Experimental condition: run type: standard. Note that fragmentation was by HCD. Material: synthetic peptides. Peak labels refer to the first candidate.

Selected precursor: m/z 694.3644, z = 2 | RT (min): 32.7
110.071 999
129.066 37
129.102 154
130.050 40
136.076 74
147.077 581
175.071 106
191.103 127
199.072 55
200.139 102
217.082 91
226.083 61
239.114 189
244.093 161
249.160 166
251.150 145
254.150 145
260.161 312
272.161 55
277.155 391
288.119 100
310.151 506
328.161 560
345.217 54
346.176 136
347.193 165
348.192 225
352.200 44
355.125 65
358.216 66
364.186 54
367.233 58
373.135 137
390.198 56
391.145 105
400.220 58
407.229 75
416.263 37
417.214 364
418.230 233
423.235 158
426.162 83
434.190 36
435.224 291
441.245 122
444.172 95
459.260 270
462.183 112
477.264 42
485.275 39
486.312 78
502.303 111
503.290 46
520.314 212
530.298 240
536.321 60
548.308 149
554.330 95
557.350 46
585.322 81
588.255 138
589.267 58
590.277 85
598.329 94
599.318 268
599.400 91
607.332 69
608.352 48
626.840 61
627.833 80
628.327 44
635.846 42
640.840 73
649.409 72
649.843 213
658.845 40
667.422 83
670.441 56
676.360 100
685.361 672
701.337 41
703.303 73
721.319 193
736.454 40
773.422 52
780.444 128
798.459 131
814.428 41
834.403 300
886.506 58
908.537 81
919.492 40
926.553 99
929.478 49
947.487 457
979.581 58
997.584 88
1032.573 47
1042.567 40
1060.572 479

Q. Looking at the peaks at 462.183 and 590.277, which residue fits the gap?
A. The match is lysine (K): gap 128.094, residue mass 128.095.

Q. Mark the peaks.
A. 191.10 (y(2)+ +TA), 328.16 (y(3)+ +H), 441.25 (y(4)+ +I), 554.33 (y(5)+ +I), 798.46 (y(7)+ +ML), 926.55 (y(8)+ +K), 997.58 (y(9)+ +A), 607.33 (y(11)++ +SE), 175.07 (b(2)+ +SS), 391.15 (b(4)+ +SE), 462.18 (b(5)+ +A), 590.28 (b(6)+ +K), 721.32 (b(7)+ +M), 834.40 (b(8)+ +L), 947.49 (b(9)+ +I), 1060.57 (b(10)+ +I), 599.32 (b(11)++ +H), 649.84 (b(12)++ +T), 310.15 (y(3)-H2O+), 423.24 (y(4)-H2O+), 536.32 (y(5)-H2O+), 649.41 (y(6)-H2O+), 780.44 (y(7)-H2O+), 908.54 (y(8)-H2O+), 979.58 (y(9)-H2O+), 598.33 (y(11)-H2O++), 244.09 (b(3)-H2O+), 373.14 (b(4)-H2O+), 444.17 (b(5)-H2O+), 703.30 (b(7)-H2O+), 929.48 (b(9)-H2O+), 1042.57 (b(10)-H2O+), 640.84 (b(12)-H2O++), 147.08 (a(2)+), 434.19 (a(5)+), 919.49 (a(9)+), 1032.57 (a(10)+), 685.36 (prec-H2O++), 199.07 (int(SE-H2O)), 200.14 (int(AK)), 217.08 (int(SE)), 239.11 (int(HT)), 251.15 (int(IH)), 288.12 (int(SEA)), 352.20 (int(IHT)), 358.22 (int(MLI)), 486.31 (int(KMLI)), 110.07 (immonium H)

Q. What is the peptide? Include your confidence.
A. SSSEAKMLIIHTA 99%

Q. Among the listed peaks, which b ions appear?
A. b2, b4, b5, b6, b7, b8, b9, b10, b11 and b12.